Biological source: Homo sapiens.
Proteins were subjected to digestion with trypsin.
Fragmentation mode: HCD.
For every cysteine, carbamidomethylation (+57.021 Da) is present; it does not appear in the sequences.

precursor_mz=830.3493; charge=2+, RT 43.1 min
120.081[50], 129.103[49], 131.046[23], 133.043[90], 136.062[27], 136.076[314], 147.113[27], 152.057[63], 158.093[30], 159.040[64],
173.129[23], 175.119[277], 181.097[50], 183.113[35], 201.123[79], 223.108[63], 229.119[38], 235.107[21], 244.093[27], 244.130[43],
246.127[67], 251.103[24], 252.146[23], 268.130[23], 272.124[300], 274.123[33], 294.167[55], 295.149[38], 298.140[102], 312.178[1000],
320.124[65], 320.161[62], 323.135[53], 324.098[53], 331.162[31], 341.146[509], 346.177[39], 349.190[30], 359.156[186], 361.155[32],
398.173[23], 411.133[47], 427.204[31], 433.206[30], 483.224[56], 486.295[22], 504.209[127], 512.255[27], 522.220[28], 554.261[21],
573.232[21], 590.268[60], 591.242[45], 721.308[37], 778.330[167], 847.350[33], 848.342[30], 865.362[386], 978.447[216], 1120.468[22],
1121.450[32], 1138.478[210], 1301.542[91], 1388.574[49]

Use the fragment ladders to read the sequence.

Precursor m/z 830.3493, charge 2+, neutral mass 1658.684 Da.

y ladder, read from the C-terminal end, beginning with water plus a proton (19.018):
y1 175.119: +156.101 = R
y2 312.178: +137.059 = H
y3 427.204: +115.026 = D
y4 590.268: +163.064 = Y
y5 721.308: +131.040 = M
y6 778.330: +57.022 = G
y7 865.362: +87.032 = S
y8 978.447: +113.085 = L/I
y9 1138.478: +160.031 = C(+57.02)
y10 1301.542: +163.064 = Y
y11 1388.574: +87.032 = S
Going from the last y ion to the whole peptide (MH+): 271.12 = a gap (could be D + R, in either order)

b ladder as read from the N-terminus, with a proton (1.007) as the base:
b1 159.040: +158.033 = D with the terminal +43.01
b2 272.124: +113.084 = L/I
b3 359.156: +87.032 = S
b4 522.220: +163.064 = Y

This spectrum was matched to [Carbamyl]-DLSYCLSGMYDHR, which has a computed mass of 1658.682 Da. The mass differences alone cannot distinguish L from I.

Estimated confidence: 99%
Interpreted peaks: 131.046 -> a1 | 133.043 -> imm. C(cam) | 136.076 -> imm. Y | 158.093 -> y1-NH3 | 159.040 -> b1 | 173.129 -> LS-CO internal | 175.119 -> y1 | 183.113 -> LS-H2O internal | 201.123 -> LS internal | 223.108 -> SY-CO internal | 244.130 -> a2 | 246.127 -> CL-CO internal | 251.103 -> SY internal | 272.124 -> b2 | 274.123 -> CL internal | 294.167 -> y2-H2O | 295.149 -> y2-NH3 | 312.178 -> y2 | 331.162 -> a3 | 341.146 -> b3-H2O | 359.156 -> b3 | 361.155 -> CLS internal | 411.133 -> SYC internal | 427.204 -> y3 | 504.209 -> b4-H2O | 522.220 -> b4 | 590.268 -> y4 | 721.308 -> y5 | 778.330 -> y6 | 847.350 -> y7-H2O | 848.342 -> y7-NH3 | 865.362 -> y7 | 978.447 -> y8 | 1120.468 -> y9-H2O | 1121.450 -> y9-NH3 | 1138.478 -> y9 | 1301.542 -> y10 | 1388.574 -> y11